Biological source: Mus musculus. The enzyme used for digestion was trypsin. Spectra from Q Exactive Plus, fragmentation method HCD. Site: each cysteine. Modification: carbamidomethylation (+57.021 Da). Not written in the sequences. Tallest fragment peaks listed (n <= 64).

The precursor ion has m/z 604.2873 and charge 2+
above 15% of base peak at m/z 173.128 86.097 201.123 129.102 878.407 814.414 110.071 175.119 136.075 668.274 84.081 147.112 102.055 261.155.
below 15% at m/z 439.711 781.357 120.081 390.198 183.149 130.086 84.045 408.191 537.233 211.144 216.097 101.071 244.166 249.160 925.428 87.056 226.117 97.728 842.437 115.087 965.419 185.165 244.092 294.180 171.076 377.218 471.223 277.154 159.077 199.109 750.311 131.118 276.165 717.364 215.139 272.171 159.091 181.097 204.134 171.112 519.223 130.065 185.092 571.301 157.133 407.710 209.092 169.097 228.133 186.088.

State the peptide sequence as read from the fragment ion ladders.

Taking the precursor at m/z 604.2873 with its charge of 2+, we get a neutral mass of 1206.560 Da.

Reading from the C-terminal end, the y series starts at water plus a proton (19.018):
y1 147.112: +128.094 = K
y2 261.155: +114.043 = N
y3 408.191: +147.036 = M(+15.99)
y4 537.233: +129.042 = E
y5 668.274: +131.041 = M
y6 781.357: +113.083 = L/I
y7 878.407: +97.050 = P
Last y -> MH+ (whole peptide): 329.16 = residues left unassigned

Together the steps give [329.16 Da]PLMEM[Oxidation]NK, with each open stretch written as its mass. L is written for L/I.

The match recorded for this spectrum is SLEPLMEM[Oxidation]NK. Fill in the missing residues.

- SLE: calculated 329.159, observed 329.16
Its calculated mass is 1206.562 Da, and the precursor gives 1206.560.

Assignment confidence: 0.99
Peaks accounted for:
| m/z | ion |
|---|---|
| 84.045 | imm(E-H2O) |
| 84.081 | imm(K-NH3) |
| 86.097 | imm(L/I) |
| 87.056 | imm(N) |
| 102.055 | imm(E) |
| 129.102 | y1-H2O |
| 130.086 | y1-NH3 |
| 147.112 | y1 |
| 173.128 | a2 |
| 183.149 | internal PL-CO |
| 201.123 | b2 |
| 211.144 | internal PL |
| 261.155 | y2 |
| 407.710 | y7-CH4SO++ |
| 408.191 | y3 |
| 439.711 | y7++ |
| 471.223 | internal EPLM |
| 519.223 | y4-H2O |
| 537.233 | y4 |
| 668.274 | y5 |
| 781.357 | y6 |
| 814.414 | y7-CH4SO |
| 878.407 | y7 |